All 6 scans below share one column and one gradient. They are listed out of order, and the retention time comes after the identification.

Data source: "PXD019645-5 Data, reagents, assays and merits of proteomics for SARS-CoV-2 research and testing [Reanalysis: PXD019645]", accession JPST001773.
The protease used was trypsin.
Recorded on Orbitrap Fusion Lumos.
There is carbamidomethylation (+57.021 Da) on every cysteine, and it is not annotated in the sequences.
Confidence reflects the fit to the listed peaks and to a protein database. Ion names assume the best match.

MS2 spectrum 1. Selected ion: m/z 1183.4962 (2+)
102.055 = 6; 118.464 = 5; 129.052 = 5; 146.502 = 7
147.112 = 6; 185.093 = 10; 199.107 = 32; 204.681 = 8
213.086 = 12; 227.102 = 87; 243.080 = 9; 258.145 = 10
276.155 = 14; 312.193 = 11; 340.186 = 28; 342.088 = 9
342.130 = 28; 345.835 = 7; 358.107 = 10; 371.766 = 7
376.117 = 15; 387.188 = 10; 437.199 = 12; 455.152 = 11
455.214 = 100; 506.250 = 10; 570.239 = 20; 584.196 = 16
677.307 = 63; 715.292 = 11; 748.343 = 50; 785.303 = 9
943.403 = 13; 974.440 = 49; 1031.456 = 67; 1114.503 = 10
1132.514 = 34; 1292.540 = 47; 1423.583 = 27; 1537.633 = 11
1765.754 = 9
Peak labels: [(102.055, "a1"), (147.112, "y1"), (185.093, "int. DP-CO"), (199.107, "int. PE-CO"), (213.086, "int. DP"), (227.102, "int. PE"), (243.080, "b2-H2O"), (258.145, "y2-H2O"), (276.155, "y2"), (340.186, "int. PEI"), (342.130, "int. DPE"), (358.107, "b3-H2O"), (376.117, "b3"), (387.188, "y3-H2O"), (455.152, "b4-H2O"), (455.214, "int. DPEI"), (506.250, "y4"), (584.196, "b5-H2O"), (677.307, "y6"), (715.292, "b6"), (748.343, "y7"), (943.403, "b8"), (974.440, "y9"), (1031.456, "y10"), (1114.503, "y11-H2O"), (1132.514, "y11"), (1292.540, "y12"), (1423.583, "y13")]
Assignment: EMDPEIDIMCTGPEAGNTEEK
Certainty: 0.99
Recorded at 12.2 min

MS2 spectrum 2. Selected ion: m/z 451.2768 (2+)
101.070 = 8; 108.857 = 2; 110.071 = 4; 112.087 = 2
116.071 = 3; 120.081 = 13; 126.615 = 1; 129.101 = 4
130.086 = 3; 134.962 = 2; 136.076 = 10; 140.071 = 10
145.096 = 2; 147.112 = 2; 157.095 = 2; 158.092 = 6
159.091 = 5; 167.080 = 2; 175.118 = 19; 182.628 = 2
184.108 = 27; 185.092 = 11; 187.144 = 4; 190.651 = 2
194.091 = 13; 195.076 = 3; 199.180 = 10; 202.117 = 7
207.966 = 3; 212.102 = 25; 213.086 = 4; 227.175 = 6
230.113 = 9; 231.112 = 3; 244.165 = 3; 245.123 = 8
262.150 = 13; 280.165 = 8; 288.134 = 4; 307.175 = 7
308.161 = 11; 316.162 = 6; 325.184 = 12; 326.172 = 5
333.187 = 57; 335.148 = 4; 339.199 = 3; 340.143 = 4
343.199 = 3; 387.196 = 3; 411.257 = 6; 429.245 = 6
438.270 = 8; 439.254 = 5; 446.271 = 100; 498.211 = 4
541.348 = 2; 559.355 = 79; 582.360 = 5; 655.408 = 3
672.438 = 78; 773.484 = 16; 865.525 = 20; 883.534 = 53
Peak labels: [(101.070, "a1"), (112.087, "imm(R-NH3)"), (158.092, "y1-NH3"), (175.118, "y1"), (199.180, "int. LL-CO"), (202.117, "a2"), (212.102, "b2-H2O"), (213.086, "b2-NH3"), (227.175, "int. LL"), (230.113, "b2"), (245.123, "y2-NH3"), (262.150, "y2"), (316.162, "y3-NH3"), (325.184, "b3-H2O"), (326.172, "b3-NH3"), (333.187, "y3"), (343.199, "b3"), (429.245, "y4-NH3"), (438.270, "b4-H2O"), (439.254, "b4-NH3"), (446.271, "y4"), (541.348, "y5-H2O"), (559.355, "y5"), (655.408, "y6-NH3"), (672.438, "y6"), (773.484, "y7")]
Assignment: QTLLLASR
Certainty: 0.99
Recorded at 8.1 min

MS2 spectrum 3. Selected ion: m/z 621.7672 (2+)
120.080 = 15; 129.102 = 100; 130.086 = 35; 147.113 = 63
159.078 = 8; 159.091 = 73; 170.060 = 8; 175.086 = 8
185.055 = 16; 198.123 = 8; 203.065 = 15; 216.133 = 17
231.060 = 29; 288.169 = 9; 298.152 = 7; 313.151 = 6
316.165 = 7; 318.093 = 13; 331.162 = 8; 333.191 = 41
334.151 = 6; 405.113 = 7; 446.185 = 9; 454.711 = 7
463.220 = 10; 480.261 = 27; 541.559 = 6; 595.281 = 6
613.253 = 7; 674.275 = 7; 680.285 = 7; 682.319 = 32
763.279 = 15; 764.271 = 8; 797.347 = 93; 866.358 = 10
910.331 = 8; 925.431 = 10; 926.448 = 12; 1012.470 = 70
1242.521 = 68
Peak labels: [(120.080, "imm(F)"), (129.102, "y1-H2O"), (130.086, "y1-NH3"), (147.113, "y1"), (159.091, "imm(W)"), (198.123, "int. SK-H2O"), (203.065, "a2"), (216.133, "int. SK"), (231.060, "b2"), (313.151, "int. DSK-H2O"), (316.165, "y2-NH3"), (318.093, "b3"), (331.162, "int. DSK"), (333.191, "y2"), (334.151, "int. FW"), (446.185, "b4"), (454.711, "y7-NH3(2+)"), (463.220, "y7(2+)"), (480.261, "y3"), (595.281, "y4"), (613.253, "p-NH3(2+)"), (682.319, "y5"), (763.279, "b7"), (797.347, "y6"), (910.331, "b8"), (925.431, "y7"), (1012.470, "y8"), (1242.521, "p")]
Assignment: DDSKDSDFWK
Certainty: 0.99
Recorded at 7.2 min

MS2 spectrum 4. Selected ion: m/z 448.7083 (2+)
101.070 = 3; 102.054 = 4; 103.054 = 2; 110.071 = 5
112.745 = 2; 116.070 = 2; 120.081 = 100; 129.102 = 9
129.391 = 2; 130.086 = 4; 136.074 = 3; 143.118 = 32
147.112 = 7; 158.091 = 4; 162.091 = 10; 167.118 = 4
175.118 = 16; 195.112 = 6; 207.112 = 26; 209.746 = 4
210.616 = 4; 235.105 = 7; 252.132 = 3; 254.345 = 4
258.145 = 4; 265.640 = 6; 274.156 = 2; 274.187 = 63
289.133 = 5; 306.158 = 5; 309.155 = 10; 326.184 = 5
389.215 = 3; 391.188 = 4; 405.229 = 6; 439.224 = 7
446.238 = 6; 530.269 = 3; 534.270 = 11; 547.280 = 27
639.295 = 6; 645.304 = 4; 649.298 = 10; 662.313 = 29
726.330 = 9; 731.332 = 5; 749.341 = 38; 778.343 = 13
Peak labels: [(120.081, "imm(F)"), (158.091, "y1-NH3"), (175.118, "y1"), (207.112, "a2"), (235.105, "b2"), (274.187, "y2"), (389.215, "y3"), (446.238, "y4"), (547.280, "y5"), (662.313, "y6"), (731.332, "y7-H2O"), (749.341, "y7")]
Assignment: FSDTGDVR
Certainty: 0.99
Recorded at 4.6 min

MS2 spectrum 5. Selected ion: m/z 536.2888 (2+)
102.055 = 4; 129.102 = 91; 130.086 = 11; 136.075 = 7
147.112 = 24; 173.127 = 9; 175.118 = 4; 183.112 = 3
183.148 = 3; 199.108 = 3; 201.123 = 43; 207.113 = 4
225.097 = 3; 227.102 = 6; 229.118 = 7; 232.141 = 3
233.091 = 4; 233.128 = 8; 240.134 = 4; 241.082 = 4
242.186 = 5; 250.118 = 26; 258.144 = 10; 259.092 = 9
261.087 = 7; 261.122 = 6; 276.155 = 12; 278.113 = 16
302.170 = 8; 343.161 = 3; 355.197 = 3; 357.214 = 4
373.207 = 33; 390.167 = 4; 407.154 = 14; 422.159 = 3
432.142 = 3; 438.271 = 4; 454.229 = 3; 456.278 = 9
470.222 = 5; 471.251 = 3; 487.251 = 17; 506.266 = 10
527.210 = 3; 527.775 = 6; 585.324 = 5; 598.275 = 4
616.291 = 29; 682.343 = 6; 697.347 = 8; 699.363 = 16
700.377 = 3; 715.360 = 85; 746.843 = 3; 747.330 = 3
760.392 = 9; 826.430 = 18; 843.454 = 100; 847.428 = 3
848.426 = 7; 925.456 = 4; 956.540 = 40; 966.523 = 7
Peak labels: [(102.055, "imm(E)"), (129.102, "y1-H2O"), (130.086, "y1-NH3"), (147.112, "y1"), (199.108, "int. PE-CO"), (201.123, "a2"), (227.102, "int. PE"), (229.118, "b2"), (242.186, "int. LK"), (258.144, "y2-H2O"), (276.155, "y2"), (343.161, "int. VEN"), (355.197, "y3-H2O"), (357.214, "b3"), (373.207, "y3"), (438.271, "b4-H2O"), (454.229, "b8-H2O(2+)"), (456.278, "b4"), (470.222, "y4-NH3"), (471.251, "int. KVEN"), (487.251, "y4"), (527.775, "p-NH3(2+)"), (585.324, "b5"), (598.275, "y5-H2O"), (616.291, "y5"), (682.343, "b6-NH3"), (697.347, "y6-H2O"), (699.363, "b6"), (715.360, "y6"), (826.430, "y7-NH3"), (843.454, "y7"), (925.456, "b8"), (956.540, "y8")]
Assignment: DLKVENPEK
Certainty: 0.99
Recorded at 4.9 min

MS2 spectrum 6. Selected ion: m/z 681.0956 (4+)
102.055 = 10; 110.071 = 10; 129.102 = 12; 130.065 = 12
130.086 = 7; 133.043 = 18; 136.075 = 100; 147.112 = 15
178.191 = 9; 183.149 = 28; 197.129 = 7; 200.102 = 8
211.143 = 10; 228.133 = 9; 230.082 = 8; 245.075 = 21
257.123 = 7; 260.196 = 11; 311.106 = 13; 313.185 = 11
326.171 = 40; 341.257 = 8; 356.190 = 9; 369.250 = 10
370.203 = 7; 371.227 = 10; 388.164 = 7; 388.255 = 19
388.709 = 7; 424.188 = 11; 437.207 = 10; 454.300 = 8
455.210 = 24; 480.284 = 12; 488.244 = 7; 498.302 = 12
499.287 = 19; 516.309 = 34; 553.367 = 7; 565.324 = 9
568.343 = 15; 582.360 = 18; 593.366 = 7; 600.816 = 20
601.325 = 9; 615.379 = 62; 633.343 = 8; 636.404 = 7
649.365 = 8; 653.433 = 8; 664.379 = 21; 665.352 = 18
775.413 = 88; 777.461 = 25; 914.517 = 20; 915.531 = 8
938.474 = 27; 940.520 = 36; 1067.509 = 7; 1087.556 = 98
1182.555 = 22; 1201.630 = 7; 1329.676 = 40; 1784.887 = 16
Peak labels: [(102.055, "imm(E)"), (110.071, "imm(H)"), (129.102, "y1-H2O"), (130.086, "y1-NH3"), (133.043, "imm(C(cam))"), (136.075, "imm(Y)"), (147.112, "y1"), (183.149, "int. PI-CO"), (211.143, "int. PI"), (228.133, "int. VQ"), (245.075, "int. DE"), (257.123, "int. QQ"), (260.196, "y2"), (311.106, "int. YM[Oxidation]"), (326.171, "int. PID"), (356.190, "int. VQQ"), (371.227, "y3-NH3"), (388.164, "int. CVQ"), (388.255, "y3"), (424.188, "int. IYM[Oxidation]"), (455.210, "int. EPID"), (498.302, "y4-H2O"), (499.287, "y4-NH3"), (516.309, "y4"), (600.816, "b10(2+)"), (615.379, "y5"), (664.379, "b6"), (665.352, "b11(2+)"), (775.413, "y6"), (777.461, "b7"), (938.474, "y7"), (940.520, "b8"), (1067.509, "y8"), (1087.556, "b9"), (1182.555, "y9"), (1329.676, "b11")]
Assignment: KHGLEVIYM[Oxidation]IEPIDEYCVQQLK
Certainty: 0.99
Recorded at 12.6 min